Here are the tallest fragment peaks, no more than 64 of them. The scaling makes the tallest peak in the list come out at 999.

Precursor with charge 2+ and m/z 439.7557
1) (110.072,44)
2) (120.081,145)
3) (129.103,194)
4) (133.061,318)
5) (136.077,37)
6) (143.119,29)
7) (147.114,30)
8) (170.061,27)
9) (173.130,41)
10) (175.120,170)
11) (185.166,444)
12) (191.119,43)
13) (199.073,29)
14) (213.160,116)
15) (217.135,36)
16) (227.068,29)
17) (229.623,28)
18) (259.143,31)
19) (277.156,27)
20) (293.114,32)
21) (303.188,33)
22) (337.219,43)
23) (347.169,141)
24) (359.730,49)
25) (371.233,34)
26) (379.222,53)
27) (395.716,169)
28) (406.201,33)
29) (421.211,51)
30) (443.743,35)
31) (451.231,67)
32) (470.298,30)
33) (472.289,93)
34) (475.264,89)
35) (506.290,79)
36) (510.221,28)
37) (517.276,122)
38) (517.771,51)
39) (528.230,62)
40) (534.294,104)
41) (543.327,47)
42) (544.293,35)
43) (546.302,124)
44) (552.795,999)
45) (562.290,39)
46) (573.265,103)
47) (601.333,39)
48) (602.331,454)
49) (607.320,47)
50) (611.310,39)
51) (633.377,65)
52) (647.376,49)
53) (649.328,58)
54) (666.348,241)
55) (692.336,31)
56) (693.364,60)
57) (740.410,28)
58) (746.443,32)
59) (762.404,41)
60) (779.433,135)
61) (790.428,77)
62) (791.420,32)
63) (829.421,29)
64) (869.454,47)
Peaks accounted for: {"y1": 133.061, "imm Y": 136.077, "a2": 185.166, "b2": 213.160, "LKE internal": 371.233, "EYL internal": 406.201, "KEY internal": 421.211, "b4": 470.298, "LKEY internal": 534.294, "y5": 666.348, "b6": 746.443, "y6-NH3": 762.404, "y6": 779.433}
Plausible peptides:
- VLKEYLN 0.95
PTMs: none
Chemical formula: C41H67N9O12
Calculated mass: 877.4909 Da
Mass error: +6.7 ppm
Matched intensity: 27%
Backbone bonds with an ion: 4 of 6
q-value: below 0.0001
From protein: Aminotransferase (Subgroup I) (MMP0096, Q6M122)
Protein's organism: Methanococcus maripaludis

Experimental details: The study covers Nitratidesulfovibrio vulgaris str. Hildenborough and Methanococcus maripaludis S2. The protease used was trypsin. Measured on Orbitrap Exploris 480 (HCD).